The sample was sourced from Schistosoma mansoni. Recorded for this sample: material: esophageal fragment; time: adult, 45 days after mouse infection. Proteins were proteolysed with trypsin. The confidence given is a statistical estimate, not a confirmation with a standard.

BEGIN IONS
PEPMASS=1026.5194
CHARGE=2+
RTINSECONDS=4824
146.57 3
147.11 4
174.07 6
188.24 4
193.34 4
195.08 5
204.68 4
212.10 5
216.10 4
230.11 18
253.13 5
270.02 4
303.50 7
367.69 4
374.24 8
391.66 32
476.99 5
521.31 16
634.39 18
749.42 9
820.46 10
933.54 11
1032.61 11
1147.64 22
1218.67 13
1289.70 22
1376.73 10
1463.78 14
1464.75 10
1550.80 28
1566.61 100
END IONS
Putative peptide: TQSGGASSSAADVLADIFGGIK
Chance of being right: 99%
Lower-ranked matches: none found
Mods: none
Molecular formula: C87H142N24O33
Monoisotopic mass: 2051.0171 Da
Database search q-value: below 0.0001
Order not fixed by the main ion series: T1-Q2, S3-A6, G19-I21
Fragment matches:
147.11	y1 +K
374.24	y4 +GGI
521.31	y5 +F
634.39	y6 +I
749.42	y7 +D
820.46	y8 +A
933.54	y9 +L
1032.61	y10 +V
1147.64	y11 +D
1218.67	y12 +A
1289.70	y13 +A
1376.73	y14 +S
1463.78	y15 +S
1550.80	y16 +S
230.11	b2 +TQ
212.10	b2-H2O
216.10	int(QS)